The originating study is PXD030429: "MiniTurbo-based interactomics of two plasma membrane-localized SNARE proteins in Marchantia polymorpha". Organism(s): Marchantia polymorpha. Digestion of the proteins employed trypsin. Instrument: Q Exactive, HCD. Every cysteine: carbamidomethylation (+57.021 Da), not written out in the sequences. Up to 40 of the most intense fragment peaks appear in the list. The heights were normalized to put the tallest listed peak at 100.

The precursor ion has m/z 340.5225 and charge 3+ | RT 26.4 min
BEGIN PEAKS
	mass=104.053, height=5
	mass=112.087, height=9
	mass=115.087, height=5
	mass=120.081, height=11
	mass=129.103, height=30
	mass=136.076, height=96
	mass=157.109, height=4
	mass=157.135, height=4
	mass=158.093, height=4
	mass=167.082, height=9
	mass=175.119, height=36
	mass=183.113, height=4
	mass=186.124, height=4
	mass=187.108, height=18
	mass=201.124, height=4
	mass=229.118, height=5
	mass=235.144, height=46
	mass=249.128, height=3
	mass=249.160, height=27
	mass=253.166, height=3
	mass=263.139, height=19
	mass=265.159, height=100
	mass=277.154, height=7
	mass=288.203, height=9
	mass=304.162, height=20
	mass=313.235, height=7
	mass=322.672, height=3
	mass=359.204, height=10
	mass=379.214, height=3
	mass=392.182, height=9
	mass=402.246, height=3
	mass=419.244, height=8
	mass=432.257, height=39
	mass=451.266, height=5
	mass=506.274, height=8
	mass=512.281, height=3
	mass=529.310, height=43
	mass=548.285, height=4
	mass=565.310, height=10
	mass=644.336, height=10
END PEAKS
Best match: VYLDPKER
Reliability: almost certain
Modified residues: none | Calculated mass: 1018.5447 Da | Intensity explained: 75% | Bond coverage: 6 of 7 | Neutral mass: 1018.546 Da
Labelled peaks: y1 +R = 175.119 | y2 +E = 304.162 | y3 +K = 432.257 | y4 +P = 529.310 | y4 2+ = 265.159 | y5 +D = 644.336 | y5 2+ = 322.672 | y6 2+ +L = 379.214 | b2 +VY = 263.139 | y1-H2O = 157.109 | y1-NH3 = 158.093 | y4-NH3 = 512.281 | a2 = 235.144 | internal LD-CO = 201.124 | internal LD = 229.118 | internal YL-CO = 249.160 | internal YL = 277.154 | internal YLD = 392.182 | imm R-NH3 = 112.087 | imm Y = 136.076